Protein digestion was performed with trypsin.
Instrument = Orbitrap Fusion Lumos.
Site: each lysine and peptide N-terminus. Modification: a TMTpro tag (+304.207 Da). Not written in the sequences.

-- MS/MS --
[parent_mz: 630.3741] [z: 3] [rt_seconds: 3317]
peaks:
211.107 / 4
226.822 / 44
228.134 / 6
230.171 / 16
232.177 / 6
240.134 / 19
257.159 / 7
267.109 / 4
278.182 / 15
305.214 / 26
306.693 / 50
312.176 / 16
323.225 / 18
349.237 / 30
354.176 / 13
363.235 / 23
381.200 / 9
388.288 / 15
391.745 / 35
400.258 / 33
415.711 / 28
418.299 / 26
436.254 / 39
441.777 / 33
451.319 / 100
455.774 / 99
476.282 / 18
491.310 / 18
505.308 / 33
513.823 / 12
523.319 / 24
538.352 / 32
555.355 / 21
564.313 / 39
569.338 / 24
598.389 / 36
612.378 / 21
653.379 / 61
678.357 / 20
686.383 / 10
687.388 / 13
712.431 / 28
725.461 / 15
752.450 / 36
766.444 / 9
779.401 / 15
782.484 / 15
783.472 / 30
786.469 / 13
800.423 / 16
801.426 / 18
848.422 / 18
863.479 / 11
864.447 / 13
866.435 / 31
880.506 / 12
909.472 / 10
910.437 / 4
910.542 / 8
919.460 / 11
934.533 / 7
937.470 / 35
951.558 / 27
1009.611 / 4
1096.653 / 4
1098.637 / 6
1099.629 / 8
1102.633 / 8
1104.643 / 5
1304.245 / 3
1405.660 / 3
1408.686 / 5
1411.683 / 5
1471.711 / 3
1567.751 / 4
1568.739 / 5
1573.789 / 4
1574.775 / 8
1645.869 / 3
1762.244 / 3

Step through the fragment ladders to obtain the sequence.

Precursor neutral mass is 1888.100 Da (m/z 630.3741, charge state 3+).

The y series is read from the C-terminus and starts from water plus a proton (19.018):
y1 451.319: +432.301 = K(+304.21)
y2 538.352: +87.033 = S
y3 653.379: +115.027 = maybe D
y4 752.450: +99.071 = V
y5 880.506: +128.056 = Q
Mass difference, last y ion to MH+: 1008.60 = a gap, not read here

From the N-terminus, the b series, with one proton (1.007) as its origin:
b1 418.299: +417.292 = L/I with the terminal +304.21
b2 555.355: +137.056 = H
b3 612.378: +57.023 = G
b4 725.461: +113.083 = L/I
b5 782.484: +57.023 = G
b6 910.542: +128.058 = Q
b7 1009.611: +99.069 = V

These singly charged ions give only part of the sequence: LHGLGQVQV[115.027 Da]SK. Any L could be I.

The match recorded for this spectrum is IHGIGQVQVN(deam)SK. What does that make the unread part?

- N(deam): calculated 115.027, observed 115.027
Its calculated mass is 1888.103 Da, and the precursor gives 1888.100.

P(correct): 0.99
Interpreted peaks: internal-QV at 228.13, b2++ at 278.18, tag ion at 305.21, b3++ at 306.69, b4++ at 363.24, b5++ at 391.75, b1+ at 418.30, y1+ at 451.32, b6++ at 455.77, b7++ at 505.31, y2+ at 538.35, b2+ at 555.36, b8++ at 569.34, b3+ at 612.38, y3+ at 653.38, b4+ at 725.46, y4+ at 752.45, b5+ at 782.48, y5-NH3+ at 863.48, y5+ at 880.51, b6+ at 910.54, b7+ at 1009.61